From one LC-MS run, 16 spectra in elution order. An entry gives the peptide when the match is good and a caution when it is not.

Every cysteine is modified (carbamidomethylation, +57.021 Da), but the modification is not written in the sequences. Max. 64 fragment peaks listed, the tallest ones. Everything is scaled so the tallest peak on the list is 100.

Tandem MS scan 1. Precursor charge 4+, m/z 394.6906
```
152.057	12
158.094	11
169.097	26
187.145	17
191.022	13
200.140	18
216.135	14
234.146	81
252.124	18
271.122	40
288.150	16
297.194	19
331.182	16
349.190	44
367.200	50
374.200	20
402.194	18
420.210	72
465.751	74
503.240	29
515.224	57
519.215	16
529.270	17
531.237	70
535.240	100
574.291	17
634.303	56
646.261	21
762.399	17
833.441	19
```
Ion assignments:
ion	m/z
y2	234.146
y4	420.210
y5	535.240
y6	634.303
y7	762.399
y8	833.441
y9^2+	465.751
b2	288.150
b3	402.194
b4	531.237
b5	646.261
y2-H2O	216.135
b2-NH3	271.122
a3	374.200
a4	503.240
internal-PA	169.097
internal-AK	200.140
internal-PAK	297.194
internal-RNED	515.224
Top candidate: MRNEDPAKVN(+0.98)GESK
Assignment confidence: 99%
Chemical formula: C63H106N20O25S | Explained intensity: 77% | Precursor neutral mass: 1574.733 Da

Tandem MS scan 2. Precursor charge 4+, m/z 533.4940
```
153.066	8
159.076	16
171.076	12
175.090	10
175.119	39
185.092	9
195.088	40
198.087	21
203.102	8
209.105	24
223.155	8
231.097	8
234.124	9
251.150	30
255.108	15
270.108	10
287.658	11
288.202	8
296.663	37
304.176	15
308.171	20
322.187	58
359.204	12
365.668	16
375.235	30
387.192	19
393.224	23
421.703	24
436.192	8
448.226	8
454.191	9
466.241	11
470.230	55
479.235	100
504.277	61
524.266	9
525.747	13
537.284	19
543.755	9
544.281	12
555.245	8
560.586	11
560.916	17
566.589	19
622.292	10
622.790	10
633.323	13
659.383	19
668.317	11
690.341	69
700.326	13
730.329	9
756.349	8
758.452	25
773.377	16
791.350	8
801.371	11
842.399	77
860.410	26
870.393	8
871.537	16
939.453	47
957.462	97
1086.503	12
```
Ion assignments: no assignments
Top candidate: unassigned
Precursor neutral mass: 2129.947 Da

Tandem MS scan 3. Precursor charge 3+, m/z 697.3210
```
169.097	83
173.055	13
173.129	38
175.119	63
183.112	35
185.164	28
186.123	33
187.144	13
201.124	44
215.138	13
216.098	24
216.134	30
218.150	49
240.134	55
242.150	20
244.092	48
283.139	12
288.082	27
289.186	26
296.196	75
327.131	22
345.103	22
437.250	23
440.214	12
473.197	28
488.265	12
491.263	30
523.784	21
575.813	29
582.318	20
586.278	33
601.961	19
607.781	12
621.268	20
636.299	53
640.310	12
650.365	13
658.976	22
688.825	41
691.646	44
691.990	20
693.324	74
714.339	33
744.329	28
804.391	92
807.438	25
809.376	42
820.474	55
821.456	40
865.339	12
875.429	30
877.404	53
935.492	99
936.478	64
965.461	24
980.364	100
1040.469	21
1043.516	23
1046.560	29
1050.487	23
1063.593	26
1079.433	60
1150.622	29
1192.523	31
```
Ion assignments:
ion	m/z
y2	218.150
y3	289.186
y5	491.263
y7	693.324
y10	1050.487
y14^2+	809.376
y18^3+	658.976
b2	173.055
b3	288.082
b4	345.103
b5	473.197
b6	586.278
b7	714.339
b8	877.404
b9	1040.469
y2-NH3	201.124
y8-NH3	804.391
y13-NH3^2+	744.329
prec-NH3^3+	691.646
Top candidate: N(+0.98)GDGKIQYYNDKSDAMAAK
Assignment confidence: 98%
Chemical formula: C88H136N24O33S | Explained intensity: 31% | Precursor neutral mass: 2088.941 Da

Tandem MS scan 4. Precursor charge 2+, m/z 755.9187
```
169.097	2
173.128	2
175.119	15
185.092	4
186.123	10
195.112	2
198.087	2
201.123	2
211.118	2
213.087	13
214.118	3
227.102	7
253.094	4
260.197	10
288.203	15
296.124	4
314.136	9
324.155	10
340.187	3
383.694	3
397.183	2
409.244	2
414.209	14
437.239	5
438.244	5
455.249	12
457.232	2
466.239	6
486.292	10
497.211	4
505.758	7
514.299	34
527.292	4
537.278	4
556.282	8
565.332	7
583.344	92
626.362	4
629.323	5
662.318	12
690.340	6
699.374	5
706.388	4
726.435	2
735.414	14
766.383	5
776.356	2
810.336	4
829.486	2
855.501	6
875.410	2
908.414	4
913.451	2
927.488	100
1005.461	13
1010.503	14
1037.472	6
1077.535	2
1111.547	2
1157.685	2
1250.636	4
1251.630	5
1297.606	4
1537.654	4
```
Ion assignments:
ion	m/z
y2	260.197
y4	486.292
y5	583.344
b4	414.209
b5	527.292
b6	626.362
b9	927.488
b12	1250.636
y5-H2O	565.332
b2-NH3	211.118
b4-NH3	397.183
internal-DP-CO	185.092
internal-PP	195.112
internal-DP	213.087
internal-PE	227.102
internal-PPE	324.155
internal-PEL	340.187
internal-PPEL	437.239
b12 iso1	1251.630
Top candidate: ARADIVVSDPPELK at M+1
Assignment confidence: 90%
Chemical formula: C66H112N18O22 | Explained intensity: 52% | Precursor neutral mass: 1509.823 Da (M+1 peak)

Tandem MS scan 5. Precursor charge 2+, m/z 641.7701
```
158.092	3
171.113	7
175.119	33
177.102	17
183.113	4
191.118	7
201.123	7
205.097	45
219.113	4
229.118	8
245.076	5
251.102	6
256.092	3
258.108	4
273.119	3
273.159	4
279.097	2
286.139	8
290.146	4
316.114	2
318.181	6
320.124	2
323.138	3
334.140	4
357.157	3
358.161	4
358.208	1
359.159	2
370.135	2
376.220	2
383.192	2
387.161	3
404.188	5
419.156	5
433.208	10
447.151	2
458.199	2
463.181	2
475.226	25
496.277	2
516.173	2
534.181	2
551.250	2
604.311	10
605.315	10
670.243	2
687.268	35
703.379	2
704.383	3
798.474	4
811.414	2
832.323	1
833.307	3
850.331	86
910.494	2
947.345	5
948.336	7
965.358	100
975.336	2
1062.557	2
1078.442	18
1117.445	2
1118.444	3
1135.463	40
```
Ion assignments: no assignments
Top candidate: no peptide assigned
Precursor neutral mass: 1281.526 Da

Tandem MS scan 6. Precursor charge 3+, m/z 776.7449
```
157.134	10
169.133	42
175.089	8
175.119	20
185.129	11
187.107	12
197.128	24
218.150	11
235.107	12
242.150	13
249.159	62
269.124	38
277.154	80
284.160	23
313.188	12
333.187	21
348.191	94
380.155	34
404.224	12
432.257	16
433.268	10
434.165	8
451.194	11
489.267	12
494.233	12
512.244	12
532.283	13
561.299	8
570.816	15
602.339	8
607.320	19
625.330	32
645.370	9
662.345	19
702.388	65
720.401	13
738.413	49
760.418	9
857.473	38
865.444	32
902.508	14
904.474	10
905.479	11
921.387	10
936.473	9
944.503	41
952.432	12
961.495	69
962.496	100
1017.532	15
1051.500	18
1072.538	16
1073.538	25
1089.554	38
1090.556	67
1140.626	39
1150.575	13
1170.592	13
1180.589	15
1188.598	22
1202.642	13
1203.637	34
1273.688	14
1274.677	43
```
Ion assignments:
ion	m/z
y2	218.150
y5	489.267
y8	760.418
y9	857.473
y10	944.503
y12	1140.626
y12^2+	570.816
b5	512.244
b6	625.330
b7	738.413
b12	1188.598
b5-H2O	494.233
b6-H2O	607.320
b7-H2O	720.401
b12-H2O	1170.592
internal-PVS	284.160
internal-PD(-18.01)GQ	380.155
internal-PD(-18.01)GQA	451.194
Top candidate: ISHSSLLPD(-18.01)GQAPVSPSAIAAEAK
Assignment confidence: 35%
Precursor neutral mass: 2327.213 Da

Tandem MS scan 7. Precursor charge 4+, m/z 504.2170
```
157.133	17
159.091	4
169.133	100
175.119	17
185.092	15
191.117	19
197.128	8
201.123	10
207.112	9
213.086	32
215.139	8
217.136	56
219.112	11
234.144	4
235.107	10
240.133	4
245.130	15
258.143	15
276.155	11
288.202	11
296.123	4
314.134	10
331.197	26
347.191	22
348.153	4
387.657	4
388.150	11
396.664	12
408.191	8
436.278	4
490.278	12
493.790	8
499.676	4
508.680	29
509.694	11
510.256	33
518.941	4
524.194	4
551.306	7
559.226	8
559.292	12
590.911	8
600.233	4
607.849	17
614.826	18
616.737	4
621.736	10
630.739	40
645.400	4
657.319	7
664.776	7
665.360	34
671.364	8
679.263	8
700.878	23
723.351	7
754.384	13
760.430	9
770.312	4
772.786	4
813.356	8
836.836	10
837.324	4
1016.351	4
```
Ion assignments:
ion	m/z
y2	276.155
y3	347.191
y4	510.256
y5	657.319
y6	754.384
y14^2+	836.836
b2	245.130
y2-H2O	258.143
y13-H2O^2+	770.312
a2	217.136
internal-PDT-H2O	296.123
internal-PDT	314.134
internal-PFY	408.191
Top candidate: LMPDTESAYVDPFYAEK, carrying a calcium ion in place of two protons (+37.947 Da) at an undetermined site
Assignment confidence: 40%
Precursor neutral mass: 2012.839 Da

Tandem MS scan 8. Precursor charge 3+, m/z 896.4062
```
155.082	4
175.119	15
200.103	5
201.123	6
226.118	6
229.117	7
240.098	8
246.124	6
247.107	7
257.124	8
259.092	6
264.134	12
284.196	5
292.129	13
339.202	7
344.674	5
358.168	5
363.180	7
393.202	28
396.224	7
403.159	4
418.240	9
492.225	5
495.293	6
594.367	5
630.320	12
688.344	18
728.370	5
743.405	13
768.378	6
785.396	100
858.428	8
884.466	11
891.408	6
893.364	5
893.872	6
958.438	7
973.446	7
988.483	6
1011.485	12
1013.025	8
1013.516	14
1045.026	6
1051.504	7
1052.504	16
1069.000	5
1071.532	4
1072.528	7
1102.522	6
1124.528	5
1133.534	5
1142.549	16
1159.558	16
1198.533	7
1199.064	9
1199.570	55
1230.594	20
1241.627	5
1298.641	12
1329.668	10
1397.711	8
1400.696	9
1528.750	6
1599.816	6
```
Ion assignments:
ion	m/z
y1	175.119
y3	363.180
y4	492.225
y6	688.344
y6^2+	344.674
y7	785.396
y7^2+	393.202
y8	884.466
y9	1013.516
y10	1142.549
y11	1241.627
y18^2+	1011.485
b2	292.129
y7-NH3	768.378
a2	264.134
internal-VE-CO	201.123
internal-PQ	226.118
internal-VE	229.117
internal-EE	259.092
internal-PQI	339.202
internal-PQIG	396.224
Top candidate: QYMENPQIGDTFVEEVPPVEMGR + a sodium ion in place of a proton (+21.982 Da) (site open)
Assignment confidence: 90%
Precursor neutral mass: 2686.197 Da

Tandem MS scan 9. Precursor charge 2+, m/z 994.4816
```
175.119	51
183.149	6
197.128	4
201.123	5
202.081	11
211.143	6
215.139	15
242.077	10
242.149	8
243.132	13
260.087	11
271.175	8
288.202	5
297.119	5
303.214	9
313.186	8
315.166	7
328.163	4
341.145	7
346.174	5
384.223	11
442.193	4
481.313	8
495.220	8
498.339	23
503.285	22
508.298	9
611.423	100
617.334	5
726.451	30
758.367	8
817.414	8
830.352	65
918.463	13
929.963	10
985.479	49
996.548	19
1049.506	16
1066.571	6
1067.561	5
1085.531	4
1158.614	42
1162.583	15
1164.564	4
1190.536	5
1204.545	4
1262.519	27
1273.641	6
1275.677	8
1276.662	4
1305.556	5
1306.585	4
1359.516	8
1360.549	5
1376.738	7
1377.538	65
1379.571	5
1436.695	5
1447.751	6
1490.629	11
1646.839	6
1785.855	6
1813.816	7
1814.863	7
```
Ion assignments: no assignments
Top candidate: not identified
Precursor neutral mass: 1986.949 Da

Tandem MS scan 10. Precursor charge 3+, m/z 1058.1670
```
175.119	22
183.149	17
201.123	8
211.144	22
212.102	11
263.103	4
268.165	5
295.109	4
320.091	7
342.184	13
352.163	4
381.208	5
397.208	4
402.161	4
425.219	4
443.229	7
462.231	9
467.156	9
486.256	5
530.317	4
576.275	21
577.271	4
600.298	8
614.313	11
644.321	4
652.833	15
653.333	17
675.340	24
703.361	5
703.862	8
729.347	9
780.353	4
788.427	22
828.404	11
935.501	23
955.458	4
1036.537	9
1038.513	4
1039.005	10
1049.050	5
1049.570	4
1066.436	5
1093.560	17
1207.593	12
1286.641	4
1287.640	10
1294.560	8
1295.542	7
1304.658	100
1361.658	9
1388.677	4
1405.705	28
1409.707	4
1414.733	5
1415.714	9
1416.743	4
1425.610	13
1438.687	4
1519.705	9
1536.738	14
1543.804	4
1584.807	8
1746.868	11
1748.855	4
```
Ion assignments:
ion	m/z
y1	175.119
y4	462.231
y5	576.275
y6	675.340
y7	788.427
y8	935.501
y9	1036.537
y10	1093.560
y11	1207.593
y12	1304.658
y12^2+	652.833
y13	1405.705
y13^2+	703.361
y14	1536.738
y16	1746.868
b4	486.256
b5	614.313
b6	729.347
b7	828.404
b11	1294.560
b12	1425.610
y12-H2O	1286.641
y12-NH3	1287.640
y12-NH3^2+	644.321
y13-NH3	1388.677
y14-NH3	1519.705
a2	201.123
internal-PL-CO	183.149
internal-PL	211.144
internal-PN	212.102
internal-FM(+15.99)	295.109
internal-M(+15.99)GD	320.091
internal-MPL	342.184
internal-NGTE	402.161
internal-PLMT	443.229
internal-FM(+15.99)GD	467.156
y12^2+ iso1	653.333
y13^2+ iso1	703.862
Top candidate: DIKEQDVFM(+15.99)GDMPLMTPNGTFIVNGTER at M+1
Assignment confidence: 98%
Chemical formula: C136H215N35O46S3 | Explained intensity: 80% | Precursor neutral mass: 3171.479 Da (M+1 peak)

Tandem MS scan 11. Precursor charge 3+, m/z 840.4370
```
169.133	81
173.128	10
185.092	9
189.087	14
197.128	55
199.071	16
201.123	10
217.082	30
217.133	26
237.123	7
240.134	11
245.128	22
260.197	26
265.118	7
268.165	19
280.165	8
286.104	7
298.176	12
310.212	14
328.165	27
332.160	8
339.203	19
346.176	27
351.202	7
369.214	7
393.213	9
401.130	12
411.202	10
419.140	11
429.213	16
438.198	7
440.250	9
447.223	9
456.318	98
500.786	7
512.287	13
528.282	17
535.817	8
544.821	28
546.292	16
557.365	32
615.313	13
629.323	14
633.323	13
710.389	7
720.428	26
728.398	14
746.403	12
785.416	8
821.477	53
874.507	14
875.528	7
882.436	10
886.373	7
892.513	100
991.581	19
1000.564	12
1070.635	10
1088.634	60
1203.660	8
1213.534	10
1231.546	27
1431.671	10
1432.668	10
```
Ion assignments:
ion	m/z
y2	260.197
y4	456.318
y5	557.365
y6	720.428
y7	821.477
y8	892.513
y9	991.581
y10	1088.634
y10^2+	544.821
y11	1203.660
b2	201.123
b3	298.176
b5	546.292
b7	746.403
b14	1431.671
y8-H2O	874.507
y10-H2O^2+	535.817
b3-H2O	280.165
b5-H2O	528.282
b6-H2O	629.323
b7-H2O	728.398
b9-H2O	882.436
a2	173.128
internal-PV-CO	169.133
internal-SP	185.092
internal-SE-CO	189.087
internal-PV	197.128
internal-SE-H2O	199.071
internal-SE	217.082
internal-PF-CO	217.133
internal-TY-CO	237.123
internal-PF	245.128
internal-TY	265.118
internal-PVA	268.165
internal-PVI	310.212
internal-PFT-H2O	328.165
internal-SPF	332.160
internal-PFT	346.176
internal-PVAT	369.214
internal-SESD	419.140
internal-PFTT	447.223
internal-PVATYT	633.323
b14 iso1	1432.668
Top candidate: LSPFTTVN(-17.03)GISESDPVATYTPVIK
Assignment confidence: 70%
Precursor neutral mass: 2518.289 Da

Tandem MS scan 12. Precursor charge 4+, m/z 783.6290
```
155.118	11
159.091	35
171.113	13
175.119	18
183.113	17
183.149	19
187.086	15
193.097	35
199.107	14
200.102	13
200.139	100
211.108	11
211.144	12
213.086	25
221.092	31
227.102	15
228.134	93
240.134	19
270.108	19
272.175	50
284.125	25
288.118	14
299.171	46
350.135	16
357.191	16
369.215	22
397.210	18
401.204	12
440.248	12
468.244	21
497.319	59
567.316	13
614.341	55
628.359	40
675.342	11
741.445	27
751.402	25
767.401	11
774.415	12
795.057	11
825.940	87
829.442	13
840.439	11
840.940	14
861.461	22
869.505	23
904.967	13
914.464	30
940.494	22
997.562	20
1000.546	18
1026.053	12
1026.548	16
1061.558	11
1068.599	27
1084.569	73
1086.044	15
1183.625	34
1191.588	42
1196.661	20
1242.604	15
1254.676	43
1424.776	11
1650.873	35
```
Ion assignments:
ion	m/z
y4	497.319
y5	628.359
y6	741.445
y7	869.505
y8	997.562
y9	1068.599
y10	1196.661
y14^2+	829.442
y21^2+	1191.588
b3	357.191
a2	272.175
internal-VQA	299.171
internal-GYE	350.135
imm. W	159.091
Top candidate: IWGYETPDGSFAQFTNVQAQQLMPRPK with a sodium ion in place of a proton (+21.982 Da) (unlocalised)
Assignment confidence: 40%
Precursor neutral mass: 3130.487 Da

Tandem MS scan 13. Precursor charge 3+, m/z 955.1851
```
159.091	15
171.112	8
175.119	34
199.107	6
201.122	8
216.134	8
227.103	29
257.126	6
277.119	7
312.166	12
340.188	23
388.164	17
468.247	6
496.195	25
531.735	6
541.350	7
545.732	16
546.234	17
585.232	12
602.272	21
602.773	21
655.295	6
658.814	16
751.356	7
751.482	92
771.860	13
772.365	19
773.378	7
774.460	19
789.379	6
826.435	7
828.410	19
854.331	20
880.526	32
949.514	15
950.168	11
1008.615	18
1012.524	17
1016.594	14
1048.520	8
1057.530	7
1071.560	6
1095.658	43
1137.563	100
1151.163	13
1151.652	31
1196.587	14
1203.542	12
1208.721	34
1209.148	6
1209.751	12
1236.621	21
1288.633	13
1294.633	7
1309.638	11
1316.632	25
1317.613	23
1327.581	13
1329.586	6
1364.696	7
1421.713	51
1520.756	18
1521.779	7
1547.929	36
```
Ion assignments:
ion	m/z
y1	175.119
y5	541.350
y7	751.482
y8	880.526
y9	1008.615
y10	1095.658
y11	1208.721
y14	1547.929
y14^2+	774.460
y21^2+	1151.163
b8	854.331
b9^2+	496.195
b10^2+	545.732
b11	1203.542
b11^2+	602.272
b12	1316.632
b12^2+	658.814
b14^2+	771.860
b15^2+	828.410
b19-NH3^2+	1048.520
a12	1288.633
prec-NH3^3+	949.514
internal-LG	171.112
internal-PE-CO	199.107
internal-IS	201.122
internal-SK	216.134
internal-PE	227.103
internal-FE	277.119
internal-LPE	340.188
b10^2+ iso1	546.234
b11^2+ iso1	602.773
b14^2+ iso1	772.365
Top candidate: ATFENPGDHVLLPEIISKEPLGPLVR with a sodium ion in place of a proton (+21.982 Da) (unlocalised)
Assignment confidence: 90%
Precursor neutral mass: 2862.533 Da

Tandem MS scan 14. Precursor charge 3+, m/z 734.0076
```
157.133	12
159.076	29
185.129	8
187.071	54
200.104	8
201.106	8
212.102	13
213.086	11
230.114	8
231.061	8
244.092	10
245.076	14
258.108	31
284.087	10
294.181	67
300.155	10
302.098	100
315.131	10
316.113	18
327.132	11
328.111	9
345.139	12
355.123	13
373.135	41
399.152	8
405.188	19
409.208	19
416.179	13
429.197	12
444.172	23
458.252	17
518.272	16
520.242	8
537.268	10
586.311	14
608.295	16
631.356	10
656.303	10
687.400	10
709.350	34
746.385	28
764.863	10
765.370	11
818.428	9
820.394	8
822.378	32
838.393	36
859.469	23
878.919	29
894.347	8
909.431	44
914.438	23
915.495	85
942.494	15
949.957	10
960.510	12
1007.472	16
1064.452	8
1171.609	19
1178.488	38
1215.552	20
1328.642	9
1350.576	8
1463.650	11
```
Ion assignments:
ion	m/z
y2	294.181
y3	409.208
y4	537.268
y6	709.350
y7	838.393
y8	909.431
y14^2+	764.863
y15^2+	822.378
y16^2+	878.919
y17^2+	914.438
y18^2+	949.957
y19^2+	1007.472
b2	187.071
b3	302.098
b4	373.135
b5	444.172
b9	894.347
b11	1064.452
b12	1178.488
y4-NH3	520.242
b3-H2O	284.087
b4-H2O	355.123
a2	159.076
a4	345.139
a5	416.179
internal-AI-CO	157.133
internal-AI	185.129
internal-AQ	200.104
internal-DD	231.061
internal-QD	244.092
internal-DAA	258.108
internal-AID	300.155
internal-AQD	315.131
y14^2+ iso1	765.370
Top candidate: ADDAAIDEALGNLAETAQDFK plus a sodium ion in place of a proton (+21.982 Da), site not determined
Assignment confidence: 90%
Precursor neutral mass: 2199.001 Da

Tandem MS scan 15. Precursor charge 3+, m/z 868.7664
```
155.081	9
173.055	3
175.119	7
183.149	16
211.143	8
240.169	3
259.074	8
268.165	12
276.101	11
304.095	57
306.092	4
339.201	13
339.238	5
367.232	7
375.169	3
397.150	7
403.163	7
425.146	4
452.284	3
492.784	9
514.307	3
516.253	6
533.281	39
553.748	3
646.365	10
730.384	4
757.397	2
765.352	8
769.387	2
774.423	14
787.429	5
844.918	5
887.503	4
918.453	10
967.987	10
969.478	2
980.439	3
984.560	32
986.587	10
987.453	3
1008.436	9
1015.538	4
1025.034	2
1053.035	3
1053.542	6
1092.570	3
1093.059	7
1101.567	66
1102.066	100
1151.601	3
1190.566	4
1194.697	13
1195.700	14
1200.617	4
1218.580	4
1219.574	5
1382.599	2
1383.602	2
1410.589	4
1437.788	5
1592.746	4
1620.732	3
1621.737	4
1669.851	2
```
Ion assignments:
ion	m/z
y1	175.119
y4	533.281
y5	646.365
y6	774.423
y7	887.503
y8	984.560
y8^2+	492.784
y10	1194.697
y12	1437.788
y15^2+	844.918
y16^2+	918.453
y17^2+	967.987
y19^2+	1053.035
y20^2+	1101.567
b2	173.055
b3	304.095
b4	403.163
b8	769.387
b14	1410.589
b16	1620.732
y4-NH3	516.253
y6-NH3	757.397
y20-H2O^2+	1092.570
y20-NH3^2+	1093.059
a3	276.101
a4	375.169
a14	1382.599
internal-PG	155.081
internal-PL-CO	183.149
internal-PL	211.143
internal-PGI	268.165
internal-PIQ	339.201
internal-VPGI	367.232
internal-LPIQ	452.284
y19^2+ iso1	1053.542
y20^2+ iso1	1102.066
y10 iso1	1195.700
a14 iso1	1383.602
b16 iso1	1621.737
Top candidate: DGMVPGIVFGGDNEPLPIQIPFNR + a sodium ion in place of a proton (+21.982 Da) (site open)
Assignment confidence: 90%
Precursor neutral mass: 2603.277 Da

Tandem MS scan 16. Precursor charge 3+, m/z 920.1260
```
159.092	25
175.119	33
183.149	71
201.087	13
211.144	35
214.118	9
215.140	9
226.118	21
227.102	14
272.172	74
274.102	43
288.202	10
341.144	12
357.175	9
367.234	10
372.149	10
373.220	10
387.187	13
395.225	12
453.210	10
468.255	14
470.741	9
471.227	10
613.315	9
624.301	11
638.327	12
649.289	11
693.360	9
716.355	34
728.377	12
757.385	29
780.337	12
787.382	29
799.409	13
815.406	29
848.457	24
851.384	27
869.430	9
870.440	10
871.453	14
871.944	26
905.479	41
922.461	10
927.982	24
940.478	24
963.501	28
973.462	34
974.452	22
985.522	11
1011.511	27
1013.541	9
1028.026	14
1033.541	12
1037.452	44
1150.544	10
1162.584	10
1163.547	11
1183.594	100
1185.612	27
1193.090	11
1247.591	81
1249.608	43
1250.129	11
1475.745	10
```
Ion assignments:
ion	m/z
y1	175.119
y2	272.172
y3	373.220
y5	649.289
y6	780.337
y7	851.384
y8	1037.452
y9	1150.544
y10	1247.591
y10^2+	624.301
b3	214.118
b6	471.227
b10	869.430
b11	940.478
b12	1011.511
y7-CH4SO	787.382
y8-CH4SO	973.462
y10-CH4SO	1183.594
y19-H2O^2+	1028.026
y22-NH3^2+	1193.090
b6-H2O	453.210
b11-H2O	922.461
internal-TGD	274.102
internal-AADV	357.175
internal-ITGD	387.187
imm. W	159.092
b10 iso1	870.440
Top candidate: VGGAADVDALAAITGDLPIWAMM(+15.99)ETPR at M+1
Assignment confidence: 85%
Alternative assignments: VGGAADVDALAAITGDLPIWAM(+15.99)METPR at M+1 (prob. 10%)
The site of the modification is ambiguous.
Chemical formula: C120H193N31O39S2 | Explained intensity: 50% | Precursor neutral mass: 2757.356 Da (M+1 peak)

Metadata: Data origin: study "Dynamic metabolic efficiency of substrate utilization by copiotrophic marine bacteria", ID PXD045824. The study covers Alteromonas macleodii and Ruegeria pomeroyi DSS-3. Experimental condition: strain: DSS-3; material: cells; medium: acetate. The enzyme used for digestion was trypsin. Recorded on Orbitrap Fusion.